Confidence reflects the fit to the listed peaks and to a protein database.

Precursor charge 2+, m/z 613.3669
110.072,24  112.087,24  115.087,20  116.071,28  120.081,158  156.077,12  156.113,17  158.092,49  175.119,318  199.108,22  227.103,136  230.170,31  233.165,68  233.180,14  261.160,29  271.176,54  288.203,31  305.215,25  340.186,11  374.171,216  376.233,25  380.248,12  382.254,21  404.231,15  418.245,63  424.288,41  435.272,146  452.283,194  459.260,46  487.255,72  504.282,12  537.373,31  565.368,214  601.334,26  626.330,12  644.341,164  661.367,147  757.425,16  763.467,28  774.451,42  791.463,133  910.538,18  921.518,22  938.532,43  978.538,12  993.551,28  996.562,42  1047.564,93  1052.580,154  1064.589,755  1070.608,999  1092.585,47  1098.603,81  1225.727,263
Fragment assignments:
  175.119 y1
  288.203 y2
  435.272 y3
  661.367 y5
  774.451 y6
  452.283 b1
  565.368 b2
  791.463 b4
  938.532 b5
  158.092 y1-NH3
  271.176 y2-NH3
  418.245 y3-NH3
  644.341 y5-NH3
  757.425 y6-NH3
  424.288 a1
  537.373 a2
  763.467 a4
  910.538 a5
  1225.727 precursor
  340.186 int. IPE
  374.171 int. PEF
  487.255 int. IPEF
  112.087 imm. R-NH3
  120.081 imm. F
  305.215 intact tag
Best candidate: [TMTpro]-FIPEFIR, 99%
Formula: C54[13C]7H93N11[15N]2O13 | Precursor mass error: +0.1 ppm | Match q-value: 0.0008 | Observed mass: 1224.719 Da

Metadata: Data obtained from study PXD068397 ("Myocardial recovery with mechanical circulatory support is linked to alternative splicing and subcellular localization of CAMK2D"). Taxon: Homo sapiens. Cleaved with trypsin. Instrument | Q Exactive HF-X. Fragment peaks have been charge-reduced to 1+ wherever their charge could be determined.